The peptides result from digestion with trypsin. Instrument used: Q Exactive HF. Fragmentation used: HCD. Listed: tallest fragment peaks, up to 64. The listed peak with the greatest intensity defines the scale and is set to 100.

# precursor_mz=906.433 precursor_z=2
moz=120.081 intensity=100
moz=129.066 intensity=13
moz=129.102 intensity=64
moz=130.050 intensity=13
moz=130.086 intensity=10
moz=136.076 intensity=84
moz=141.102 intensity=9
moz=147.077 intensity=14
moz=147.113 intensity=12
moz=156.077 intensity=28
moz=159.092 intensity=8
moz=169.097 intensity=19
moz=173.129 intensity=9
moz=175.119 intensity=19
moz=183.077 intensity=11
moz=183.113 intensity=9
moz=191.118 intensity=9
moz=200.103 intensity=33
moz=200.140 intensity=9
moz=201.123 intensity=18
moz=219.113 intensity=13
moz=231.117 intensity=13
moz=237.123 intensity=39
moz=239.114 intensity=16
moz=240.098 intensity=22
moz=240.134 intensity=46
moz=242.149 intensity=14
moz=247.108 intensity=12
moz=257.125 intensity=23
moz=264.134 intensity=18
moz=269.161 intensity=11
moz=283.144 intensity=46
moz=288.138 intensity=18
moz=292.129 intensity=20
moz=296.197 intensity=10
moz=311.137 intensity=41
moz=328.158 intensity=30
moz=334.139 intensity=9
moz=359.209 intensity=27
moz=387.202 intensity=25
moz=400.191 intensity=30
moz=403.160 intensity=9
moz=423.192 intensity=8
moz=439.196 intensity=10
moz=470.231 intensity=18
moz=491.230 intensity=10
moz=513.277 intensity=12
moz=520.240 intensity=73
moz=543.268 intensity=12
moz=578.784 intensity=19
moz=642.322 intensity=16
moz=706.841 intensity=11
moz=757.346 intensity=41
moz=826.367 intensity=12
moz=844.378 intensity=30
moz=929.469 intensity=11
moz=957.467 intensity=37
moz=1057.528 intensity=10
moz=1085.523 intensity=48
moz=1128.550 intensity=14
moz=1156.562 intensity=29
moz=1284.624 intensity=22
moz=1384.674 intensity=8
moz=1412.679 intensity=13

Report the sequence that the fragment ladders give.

With m/z 906.433 and charge 2+, the precursor has a neutral mass of 1810.851 Da.

Series: b; read from: N-terminus; start: a proton (1.007):
b? 400.191: +399.184 = an unresolved gap
b? 513.277: +113.086 = L/I
b? 642.322: +129.045 = E
b? 757.346: +115.024 = D
b? 844.378: +87.032 = S
b? 957.467: +113.089 = L/I
b? 1085.523: +128.056 = Q
b? 1156.562: +71.039 = A
b? 1284.624: +128.062 = Q
b? 1412.679: +128.055 = Q
Delta (MH+ - H2O - last b): 381.17 = an unresolved gap

So far the sequence reads {399.184}LEDSLQAQQ{381.17}, with masses in place of the unread parts. Any L could be I.

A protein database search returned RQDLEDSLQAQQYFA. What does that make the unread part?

399.184: RQD, 399.187 by calculation
381.17: YFA, 381.169 by calculation
Whole peptide: calculated 1810.849 Da, measured 1810.851.

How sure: 99%
Assignments:
immonium F: 120.08
immonium Y: 136.08
y2-H2O: 219.11
y2: 237.12
b3: 400.19
internal QYF: 439.20
b8-H2O++: 470.23
b4: 513.28
b9++: 543.27
b10++: 578.78
b5: 642.32
b12++: 706.84
b6: 757.35
b7-H2O: 826.37
b7: 844.38
a8: 929.47
b8: 957.47
a9: 1057.53
b9: 1085.52
b10: 1156.56
b11: 1284.62
a12: 1384.67
b12: 1412.68